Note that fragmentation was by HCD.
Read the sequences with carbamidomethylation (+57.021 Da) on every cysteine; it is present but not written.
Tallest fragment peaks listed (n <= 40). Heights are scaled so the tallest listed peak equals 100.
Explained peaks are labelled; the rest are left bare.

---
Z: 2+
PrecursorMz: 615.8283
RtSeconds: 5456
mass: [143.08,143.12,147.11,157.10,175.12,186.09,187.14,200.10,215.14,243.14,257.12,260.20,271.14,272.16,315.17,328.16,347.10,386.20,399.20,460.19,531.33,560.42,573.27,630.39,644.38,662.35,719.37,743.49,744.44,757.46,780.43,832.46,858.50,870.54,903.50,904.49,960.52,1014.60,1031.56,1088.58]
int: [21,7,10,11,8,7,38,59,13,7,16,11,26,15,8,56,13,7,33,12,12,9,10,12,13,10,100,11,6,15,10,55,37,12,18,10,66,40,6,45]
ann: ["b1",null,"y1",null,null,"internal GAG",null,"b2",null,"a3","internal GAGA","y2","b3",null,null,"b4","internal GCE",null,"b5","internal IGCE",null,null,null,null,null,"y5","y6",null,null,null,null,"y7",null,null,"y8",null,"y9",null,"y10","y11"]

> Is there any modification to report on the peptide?
Yes, modified as follows: carbamylation on the N-terminus.

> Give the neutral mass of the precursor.
Multiplying (m/z − 1.00728) by 2 gives a neutral mass of 1229.642 Da.

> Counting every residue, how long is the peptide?
A total of 12 residues.

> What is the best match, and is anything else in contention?
(+43.01)-VGAGAIGCELLK
Assignment confidence: 99%

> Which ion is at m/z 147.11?
m/z 147.11 is assigned as y1, that is, the last residue (K), charge 1+.

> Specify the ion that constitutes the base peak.
m/z 719.37 corresponds to y6, i.e. the last 6 residues (GCELLK), charge 1+.

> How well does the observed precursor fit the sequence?
Expected m/z 615.8292; deviation -1.4 ppm.

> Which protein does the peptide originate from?
Ubiquitin-like modifier-activating enzyme 7 (UBA7, P41226), residues 438 to 449; the same sequence is also encoded elsewhere (other genes: 1).